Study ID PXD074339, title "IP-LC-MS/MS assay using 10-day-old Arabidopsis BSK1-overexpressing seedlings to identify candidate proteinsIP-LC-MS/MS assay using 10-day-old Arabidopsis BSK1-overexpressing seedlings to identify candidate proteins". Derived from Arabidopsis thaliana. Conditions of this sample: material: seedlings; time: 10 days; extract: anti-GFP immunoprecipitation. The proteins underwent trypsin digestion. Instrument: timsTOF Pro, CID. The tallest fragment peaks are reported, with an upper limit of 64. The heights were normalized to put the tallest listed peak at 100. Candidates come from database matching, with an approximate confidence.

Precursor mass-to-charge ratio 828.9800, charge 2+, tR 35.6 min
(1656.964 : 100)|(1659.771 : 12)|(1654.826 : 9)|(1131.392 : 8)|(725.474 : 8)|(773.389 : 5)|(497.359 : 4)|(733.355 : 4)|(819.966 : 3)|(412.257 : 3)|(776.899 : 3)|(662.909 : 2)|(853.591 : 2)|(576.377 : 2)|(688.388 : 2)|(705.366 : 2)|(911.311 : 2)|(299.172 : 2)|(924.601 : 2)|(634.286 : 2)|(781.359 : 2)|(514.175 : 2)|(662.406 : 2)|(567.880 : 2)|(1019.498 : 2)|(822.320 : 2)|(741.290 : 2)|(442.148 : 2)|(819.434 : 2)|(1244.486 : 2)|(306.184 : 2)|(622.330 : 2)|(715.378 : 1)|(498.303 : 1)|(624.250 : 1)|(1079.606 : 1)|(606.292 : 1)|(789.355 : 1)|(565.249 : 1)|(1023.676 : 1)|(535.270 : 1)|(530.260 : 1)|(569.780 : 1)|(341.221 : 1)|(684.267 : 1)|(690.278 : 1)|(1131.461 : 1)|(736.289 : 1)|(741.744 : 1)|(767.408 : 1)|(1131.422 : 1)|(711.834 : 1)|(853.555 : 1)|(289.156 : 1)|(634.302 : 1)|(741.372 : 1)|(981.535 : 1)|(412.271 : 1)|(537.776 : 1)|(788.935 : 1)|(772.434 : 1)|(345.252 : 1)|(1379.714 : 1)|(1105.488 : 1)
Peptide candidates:
- IYGD[Carbamidomethyl]QVAKPGAIIVR (outside chance, 20%)
- [Carbamidomethyl]-IYGDQVAKPGAIIVR (outside chance, 10%)
These differ only in where the modification sits.
Observed mass: 1655.945 Da
Matched peaks (best match):
y7 725.474
y8 853.555
y9 924.601
y10 1023.676
y11++ 576.377
y14++ 772.434
b5 634.286
b6 733.355
b10-NH3++ 535.270
a3 306.184
a5 606.292
prec-H2O++ 819.966